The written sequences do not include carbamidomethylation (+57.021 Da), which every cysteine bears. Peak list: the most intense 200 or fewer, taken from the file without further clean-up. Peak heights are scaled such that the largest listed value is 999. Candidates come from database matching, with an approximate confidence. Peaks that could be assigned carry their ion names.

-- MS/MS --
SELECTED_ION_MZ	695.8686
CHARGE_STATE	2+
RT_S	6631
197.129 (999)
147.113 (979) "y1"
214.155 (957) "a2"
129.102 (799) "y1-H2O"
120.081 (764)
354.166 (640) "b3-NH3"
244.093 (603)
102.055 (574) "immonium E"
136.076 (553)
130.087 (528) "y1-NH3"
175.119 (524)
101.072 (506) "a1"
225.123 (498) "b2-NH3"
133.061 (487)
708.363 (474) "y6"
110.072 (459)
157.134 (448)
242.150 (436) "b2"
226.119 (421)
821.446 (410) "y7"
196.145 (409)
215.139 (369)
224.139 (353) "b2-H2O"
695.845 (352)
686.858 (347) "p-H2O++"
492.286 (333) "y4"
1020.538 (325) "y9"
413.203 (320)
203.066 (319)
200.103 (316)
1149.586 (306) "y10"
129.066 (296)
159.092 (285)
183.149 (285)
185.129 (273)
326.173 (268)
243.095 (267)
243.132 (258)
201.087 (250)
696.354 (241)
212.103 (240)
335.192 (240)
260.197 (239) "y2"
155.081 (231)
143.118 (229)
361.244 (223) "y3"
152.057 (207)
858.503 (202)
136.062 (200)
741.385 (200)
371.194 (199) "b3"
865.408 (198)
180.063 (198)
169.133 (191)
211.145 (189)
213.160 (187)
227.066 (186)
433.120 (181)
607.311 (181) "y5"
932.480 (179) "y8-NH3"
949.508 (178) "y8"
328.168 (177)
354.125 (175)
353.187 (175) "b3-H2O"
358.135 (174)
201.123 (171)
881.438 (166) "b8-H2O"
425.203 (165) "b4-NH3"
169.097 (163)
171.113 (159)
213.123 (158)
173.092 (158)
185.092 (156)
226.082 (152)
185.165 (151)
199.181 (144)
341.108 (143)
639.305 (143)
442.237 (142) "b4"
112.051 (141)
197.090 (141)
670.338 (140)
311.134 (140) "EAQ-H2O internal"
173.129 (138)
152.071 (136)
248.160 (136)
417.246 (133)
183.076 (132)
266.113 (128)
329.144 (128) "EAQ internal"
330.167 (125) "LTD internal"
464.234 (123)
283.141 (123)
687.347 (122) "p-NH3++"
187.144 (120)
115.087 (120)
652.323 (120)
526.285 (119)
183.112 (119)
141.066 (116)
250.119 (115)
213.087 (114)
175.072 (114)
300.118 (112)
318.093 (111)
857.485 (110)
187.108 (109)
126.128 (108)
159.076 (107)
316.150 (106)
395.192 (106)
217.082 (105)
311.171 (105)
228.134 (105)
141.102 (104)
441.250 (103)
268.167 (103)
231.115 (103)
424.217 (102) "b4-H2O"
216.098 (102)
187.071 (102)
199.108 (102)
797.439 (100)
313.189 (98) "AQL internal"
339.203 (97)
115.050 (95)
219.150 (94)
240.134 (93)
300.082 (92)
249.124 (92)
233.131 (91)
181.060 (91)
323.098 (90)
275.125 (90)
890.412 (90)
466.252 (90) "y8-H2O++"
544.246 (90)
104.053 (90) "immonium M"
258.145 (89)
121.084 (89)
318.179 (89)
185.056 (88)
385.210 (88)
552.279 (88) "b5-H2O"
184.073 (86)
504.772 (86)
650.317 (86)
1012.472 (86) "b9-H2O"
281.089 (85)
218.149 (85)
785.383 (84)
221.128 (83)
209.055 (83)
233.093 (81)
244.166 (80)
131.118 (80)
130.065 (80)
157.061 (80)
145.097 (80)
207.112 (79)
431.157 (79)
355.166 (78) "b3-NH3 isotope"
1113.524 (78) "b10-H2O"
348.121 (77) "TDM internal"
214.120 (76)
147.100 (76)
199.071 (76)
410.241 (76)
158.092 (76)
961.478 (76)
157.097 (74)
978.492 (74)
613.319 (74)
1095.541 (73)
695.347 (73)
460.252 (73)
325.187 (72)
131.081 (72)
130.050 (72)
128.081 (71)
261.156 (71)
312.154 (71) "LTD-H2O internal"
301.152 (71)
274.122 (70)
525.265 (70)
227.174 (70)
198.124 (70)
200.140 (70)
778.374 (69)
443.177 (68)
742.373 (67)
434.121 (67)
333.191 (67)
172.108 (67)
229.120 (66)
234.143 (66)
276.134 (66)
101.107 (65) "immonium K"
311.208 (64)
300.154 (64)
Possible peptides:
#1 QLEAQLTDMTLK (confidence 99%)
Chemical formula: C59H103N15O21S
Calculated mass: 1389.7174 Da
Precursor error: +3.8 ppm
Matched intensity: 32%
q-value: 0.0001
From protein: MYOsin heavy chain structural genes (myo-5, Q21000)
Position in protein: 1261-1272
Taxon: Caenorhabditis elegans
Observed mass: 1389.723 Da

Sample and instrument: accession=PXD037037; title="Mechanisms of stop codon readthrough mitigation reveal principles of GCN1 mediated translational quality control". Species in the dataset: Caenorhabditis elegans and Homo sapiens. Protease for the digest: trypsin. Instrument: Q Exactive HF, HCD.